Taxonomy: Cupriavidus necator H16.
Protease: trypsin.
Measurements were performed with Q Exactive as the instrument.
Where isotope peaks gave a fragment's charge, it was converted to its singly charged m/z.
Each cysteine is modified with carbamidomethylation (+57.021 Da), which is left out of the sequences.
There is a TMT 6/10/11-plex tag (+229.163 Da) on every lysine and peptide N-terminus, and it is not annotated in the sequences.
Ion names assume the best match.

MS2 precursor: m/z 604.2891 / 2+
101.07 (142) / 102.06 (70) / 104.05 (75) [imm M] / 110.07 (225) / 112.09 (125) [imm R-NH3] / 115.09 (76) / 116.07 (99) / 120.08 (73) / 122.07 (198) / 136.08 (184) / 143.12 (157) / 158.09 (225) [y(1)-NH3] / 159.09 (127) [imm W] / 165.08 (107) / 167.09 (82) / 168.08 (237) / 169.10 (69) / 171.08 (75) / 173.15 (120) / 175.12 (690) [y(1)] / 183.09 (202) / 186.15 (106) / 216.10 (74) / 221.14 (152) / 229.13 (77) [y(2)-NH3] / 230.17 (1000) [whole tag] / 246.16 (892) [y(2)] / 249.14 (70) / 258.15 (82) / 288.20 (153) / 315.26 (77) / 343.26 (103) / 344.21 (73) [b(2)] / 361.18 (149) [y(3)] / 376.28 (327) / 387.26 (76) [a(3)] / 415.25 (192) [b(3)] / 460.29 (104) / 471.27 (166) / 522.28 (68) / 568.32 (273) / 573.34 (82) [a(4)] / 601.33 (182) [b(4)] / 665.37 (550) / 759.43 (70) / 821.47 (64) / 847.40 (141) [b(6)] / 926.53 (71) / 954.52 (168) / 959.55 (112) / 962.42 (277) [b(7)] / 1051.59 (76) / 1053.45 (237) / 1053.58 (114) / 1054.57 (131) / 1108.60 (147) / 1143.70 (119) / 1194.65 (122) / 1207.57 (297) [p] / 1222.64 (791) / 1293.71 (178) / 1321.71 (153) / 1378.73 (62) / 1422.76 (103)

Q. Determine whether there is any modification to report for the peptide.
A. No modifications to list.

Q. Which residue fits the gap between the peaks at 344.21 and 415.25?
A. That is a gap of 71.04, so it matches alanine (A) (residue mass 71.04).

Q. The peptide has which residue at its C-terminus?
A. The residue is arginine (R).

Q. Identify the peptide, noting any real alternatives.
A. GGAWMDDAR (high, 99%)

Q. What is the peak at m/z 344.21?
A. m/z 344.21 is identified as b(2), representing the first 2 residues (GG), charge 1+.

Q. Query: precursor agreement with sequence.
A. The calculated value is m/z 604.2900, and the resulting error is -1.5 ppm.

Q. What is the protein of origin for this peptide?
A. oligopeptidase A (dcp, Q0KBW6), residues 428 to 436.

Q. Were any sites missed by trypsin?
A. There are none.